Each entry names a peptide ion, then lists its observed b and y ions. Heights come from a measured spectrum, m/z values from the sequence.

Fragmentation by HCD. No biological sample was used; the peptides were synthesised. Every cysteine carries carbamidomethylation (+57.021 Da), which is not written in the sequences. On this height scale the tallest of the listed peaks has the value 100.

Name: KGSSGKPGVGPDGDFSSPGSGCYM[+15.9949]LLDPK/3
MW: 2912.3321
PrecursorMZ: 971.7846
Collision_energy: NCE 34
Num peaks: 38
147.113 11 y1
186.124 6 b2
244.166 100 y2
273.156 4 b3
359.193 6 y3
360.188 4 b4
417.209 5 b5
472.277 3 y4
534.278 6 b12(2+)
545.304 24 b6
562.788 1 b13(2+)
585.361 3 y5
620.302 12 b14(2+)
642.357 2 b7
677.312 6 y12(2+)
693.836 2 b15(2+)
699.378 2 b8
720.828 1 y13(2+)
732.396 1 y6
737.352 2 b16(2+)
780.868 4 b17(2+)
798.447 11 b9
855.468 4 b10
857.905 1 b19(2+)
895.459 2 y7
901.421 1 b20(2+)
981.416 1 y18(2+)
1055.490 1 y8
1067.548 4 b12
1091.479 1 b23(2+)
1199.543 2 y10
1221.539 2 b25(2+)
1239.596 2 b14
1256.565 2 y11
1353.618 6 y12
1386.665 1 b15
1473.697 1 b16
1560.729 3 b17

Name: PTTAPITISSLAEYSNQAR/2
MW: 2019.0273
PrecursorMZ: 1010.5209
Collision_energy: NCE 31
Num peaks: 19
175.119 28 y1
199.108 32 b2
300.155 46 b3
371.193 75 b4
468.245 9 b5
488.258 8 y4
575.290 25 y5
581.329 10 b6
682.377 10 b7
738.353 33 y6
825.428 8 y15(2+)
867.396 33 y7
938.433 57 y8
1051.517 20 y9
1138.549 38 y10
1225.581 100 y11
1338.665 42 y12
1439.713 35 y13
1649.849 60 y15

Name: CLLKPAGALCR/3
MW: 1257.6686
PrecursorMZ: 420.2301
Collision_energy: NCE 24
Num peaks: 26
168.078 1 y2(2+)
175.119 6 y1
224.620 12 y3(2+)
260.139 6 y4(2+)
274.122 28 b2
288.650 3 y5(2+)
306.681 3 b5(2+)
335.150 31 y2
342.199 5 b6(2+)
370.710 4 b7(2+)
372.695 68 y7(2+)
387.206 12 b3
406.228 6 b8(2+)
436.742 37 y8(2+)
448.234 43 y3
493.284 48 y9(2+)
519.271 13 y4
549.826 20 y10(2+)
576.292 42 y5
612.354 1 b5
647.329 19 y6
683.391 3 b6
740.412 5 b7
744.382 100 y7
811.449 6 b8
872.477 1 y8

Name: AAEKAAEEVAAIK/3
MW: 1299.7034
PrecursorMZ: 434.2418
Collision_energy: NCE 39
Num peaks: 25
143.081 55 b2
147.113 100 y1
201.639 1 y4(2+)
236.132 2 b5(2+)
251.173 2 y5(2+)
260.197 61 y2
272.124 20 b3
331.234 47 y3
336.172 1 b7(2+)
400.219 37 b4
400.693 1 b8(2+)
402.271 90 y4
471.256 25 b5
501.340 24 y5
515.301 6 y10(2+)
542.293 16 b6
630.382 12 y6
671.336 13 b7
759.425 6 y7
800.378 9 b8
830.462 13 y8
899.447 3 b9
901.499 15 y9
970.484 1 b10
1029.594 2 y10

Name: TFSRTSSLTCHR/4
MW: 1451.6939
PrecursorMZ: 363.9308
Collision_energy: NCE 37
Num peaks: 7
156.593 4 y2(2+)
175.119 100 y1
312.178 54 y2
472.209 72 y3
491.254 30 b9(2+)
573.256 80 y4
686.340 6 y5

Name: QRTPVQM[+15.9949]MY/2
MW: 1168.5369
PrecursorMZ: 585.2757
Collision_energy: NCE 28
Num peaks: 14
182.081 78 y1
285.167 10 b2
291.672 2 b5(2+)
313.122 32 y2
355.701 39 b6(2+)
386.215 9 b3
429.219 100 b7(2+)
460.157 16 y3
582.336 41 b5
588.216 4 y4
710.394 48 b6
784.337 4 y6
857.430 51 b7
885.384 6 y7

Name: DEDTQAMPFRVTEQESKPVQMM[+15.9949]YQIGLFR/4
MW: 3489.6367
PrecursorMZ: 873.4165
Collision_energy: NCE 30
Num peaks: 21
175.119 37 y1
245.077 90 b2
322.187 14 y2
360.104 53 b3
461.151 45 b4
492.293 46 y4
605.377 25 y5
660.247 40 b6
733.436 41 y6
749.881 48 y12(2+)
813.928 18 y13(2+)
857.444 34 y14(2+)
868.442 45 y21(3+)
896.499 47 y7
900.793 100 y22(3+)
944.473 60 y23(3+)
968.152 58 y24(3+)
1010.838 24 y25(3+)
1043.534 46 y8
1044.521 33 y26(3+)
1498.755 39 y12

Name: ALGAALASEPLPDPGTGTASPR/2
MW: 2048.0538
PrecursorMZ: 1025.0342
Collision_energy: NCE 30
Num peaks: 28
175.119 1 y1
185.128 3 b2
242.150 5 b3
272.172 5 y2
313.187 10 b4
359.204 4 y3
384.224 24 b5
430.241 1 y4
497.308 13 b6
528.259 2 y11(2+)
531.289 1 y5
568.345 7 b7
588.310 3 y6
633.328 2 y13(2+)
655.377 2 b8
689.358 1 y7
746.379 1 y8
784.420 3 b9
843.432 100 y9
958.459 1 y10
1055.512 21 y11
1168.596 2 y12
1265.648 56 y13
1394.691 4 y14
1481.723 12 y15
1552.760 7 y16
1665.844 1 y17
1736.881 1 y18

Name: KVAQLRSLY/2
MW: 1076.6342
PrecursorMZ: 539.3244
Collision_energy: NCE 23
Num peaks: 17
182.081 14 y1
228.171 34 b2
295.165 4 y2
299.208 8 b3
348.729 2 b6(2+)
382.197 1 y3
392.245 2 b7(2+)
425.743 1 y7(2+)
427.266 3 b4
448.787 100 b8(2+)
475.277 4 y8(2+)
538.298 7 y4
651.382 7 y5
779.441 8 y6
783.484 1 b7
850.478 64 y7
949.547 41 y8

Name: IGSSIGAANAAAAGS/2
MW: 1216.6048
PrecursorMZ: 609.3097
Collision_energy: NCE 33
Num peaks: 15
106.050 61 y1
163.071 97 y2
171.113 47 b2
234.108 27 y3
258.145 31 b3
305.146 9 y4
345.177 19 b4
376.183 9 y5
458.261 12 b5
586.320 14 b7
657.357 12 b8
771.400 37 b9
842.437 100 b10
913.474 64 b11
984.511 34 b12

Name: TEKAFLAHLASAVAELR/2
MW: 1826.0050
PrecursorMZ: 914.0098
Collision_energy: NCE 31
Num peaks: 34
175.119 14 y1
231.098 6 b2
288.203 30 y2
359.193 8 b3
417.246 2 y3
430.230 27 b4
488.283 11 y4
533.804 7 y10(2+)
569.322 5 y11(2+)
577.298 23 b5
587.351 5 y5
625.864 5 y12(2+)
658.388 10 y6
690.382 21 b6
699.399 10 y13(2+)
734.917 21 y14(2+)
745.420 22 y7
761.419 24 b7
798.965 40 y15(2+)
816.457 66 y8
863.486 3 y16(2+)
898.478 29 b8
929.541 58 y9
1011.562 23 b9
1066.600 100 y10
1082.599 10 b10
1137.637 94 y11
1169.631 2 b11
1240.668 2 b12
1250.722 44 y12
1339.737 3 b13
1397.790 25 y13
1468.827 17 y14
1539.817 3 b15

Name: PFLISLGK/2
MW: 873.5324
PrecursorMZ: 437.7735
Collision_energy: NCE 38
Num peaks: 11
147.113 26 y1
204.134 94 y2
245.128 77 b2
317.218 49 y3
358.213 26 b3
404.250 100 y4
471.297 2 b4
517.334 41 y5
558.329 3 b5
630.419 38 y6
777.487 27 y7

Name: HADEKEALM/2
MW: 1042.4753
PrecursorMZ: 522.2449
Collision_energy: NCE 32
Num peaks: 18
150.058 55 y1
209.103 95 b2
263.142 43 y2
291.138 6 b5(2+)
296.162 2 y5(2+)
324.130 32 b3
355.659 36 b6(2+)
360.683 3 y6(2+)
391.177 100 b7(2+)
447.719 56 b8(2+)
453.173 49 b4
581.268 39 b5
710.310 25 b6
720.360 6 y6
781.348 55 b7
835.387 15 y7
894.432 14 b8
906.424 14 y8